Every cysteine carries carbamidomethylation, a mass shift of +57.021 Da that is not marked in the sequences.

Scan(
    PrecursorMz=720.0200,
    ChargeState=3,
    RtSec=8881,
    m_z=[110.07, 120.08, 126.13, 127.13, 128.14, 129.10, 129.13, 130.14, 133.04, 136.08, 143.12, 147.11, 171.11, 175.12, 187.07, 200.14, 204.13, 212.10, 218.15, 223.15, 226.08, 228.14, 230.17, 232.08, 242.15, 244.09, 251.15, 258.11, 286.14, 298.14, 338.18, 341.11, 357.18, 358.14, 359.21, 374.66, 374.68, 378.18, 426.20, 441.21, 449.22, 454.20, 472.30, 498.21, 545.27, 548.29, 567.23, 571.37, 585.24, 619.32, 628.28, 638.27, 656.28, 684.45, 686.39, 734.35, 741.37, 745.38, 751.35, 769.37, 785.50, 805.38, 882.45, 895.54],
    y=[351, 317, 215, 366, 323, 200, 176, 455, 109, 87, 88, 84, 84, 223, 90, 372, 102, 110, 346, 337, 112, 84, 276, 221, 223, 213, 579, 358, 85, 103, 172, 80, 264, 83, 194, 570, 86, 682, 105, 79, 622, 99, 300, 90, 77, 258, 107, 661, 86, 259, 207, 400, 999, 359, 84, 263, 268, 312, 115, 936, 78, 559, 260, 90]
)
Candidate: HLSCSALLQDNIADAVACAK at M+1 (90%)
Formula: C89H149N27O31S2
Calculated monoisotopic mass: 2156.0354 Da
Intensity explained: 63%
Bonds covered: 15 of 19
Taxon: Homo sapiens
Precursor neutral mass: 2157.038 Da (M+1 peak)
Fragment matches:
b6	656.28
b7	769.37
y3	378.18
y4	449.22
b2	251.15
y8	805.38
b6-H2O	638.27
y2-H2O	200.14
int(ADA)	258.11
immonium H	110.07
y2	218.15
a2	223.15
a7	741.37
int(LQD)	357.18
y7	734.35
b8	882.45
y6	619.32
y5	548.29
int(LQ)	242.15
int(AC)	232.08
int(QD)	244.09
a6	628.28
y1-H2O	129.10
b3	338.18
b7-H2O	751.35
immonium C(cam)	133.04
b5-H2O	567.23
b4	498.21
int(AD)	187.07
int(AV-CO)	143.12
b5	585.24
int(DAV)	286.14
int(NI)	228.14
int(AV)	171.11
y1	147.11
int(QDN)	358.14

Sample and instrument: Derived from Homo sapiens. Sample conditions: material: induced sputum supernatant. Fragment ions were generated by HCD.